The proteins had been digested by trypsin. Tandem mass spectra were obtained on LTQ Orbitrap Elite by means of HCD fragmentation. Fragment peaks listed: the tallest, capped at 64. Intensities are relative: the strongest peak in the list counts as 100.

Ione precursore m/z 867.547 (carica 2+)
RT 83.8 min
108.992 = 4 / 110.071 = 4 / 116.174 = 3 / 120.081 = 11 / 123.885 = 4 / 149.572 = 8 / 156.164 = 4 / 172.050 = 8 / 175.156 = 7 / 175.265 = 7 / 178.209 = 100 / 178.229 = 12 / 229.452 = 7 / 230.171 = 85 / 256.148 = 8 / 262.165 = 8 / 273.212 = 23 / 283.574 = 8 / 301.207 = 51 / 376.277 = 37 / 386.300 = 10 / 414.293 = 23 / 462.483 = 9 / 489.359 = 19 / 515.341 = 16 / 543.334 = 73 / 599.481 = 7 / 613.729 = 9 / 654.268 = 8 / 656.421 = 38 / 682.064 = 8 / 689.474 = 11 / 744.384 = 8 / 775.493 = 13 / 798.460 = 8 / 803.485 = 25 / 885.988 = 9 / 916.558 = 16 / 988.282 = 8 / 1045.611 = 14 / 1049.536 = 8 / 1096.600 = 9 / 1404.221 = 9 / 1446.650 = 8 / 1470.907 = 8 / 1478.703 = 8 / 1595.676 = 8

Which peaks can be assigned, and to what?
376.277 -> y1 +K[TMT6plex], 489.359 -> y2 +L, 689.474 -> y4 +SL, 301.207 -> b1 +[TMT6plex]-A, 414.293 -> b2 +L, 543.334 -> b3 +E, 656.421 -> b4 +L, 803.485 -> b5 +F, 1045.611 -> b7 +LE, 273.212 -> a1, 386.300 -> a2, 515.341 -> a3, 775.493 -> a5, 120.081 -> F immonium, 230.171 -> intact tag

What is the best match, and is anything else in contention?
  [TMT6plex]-ALELFLESLLK[TMT6plex] (confidence 0.99)

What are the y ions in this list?
y1, y2 and y4.

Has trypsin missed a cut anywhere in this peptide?
Missed sites: 0.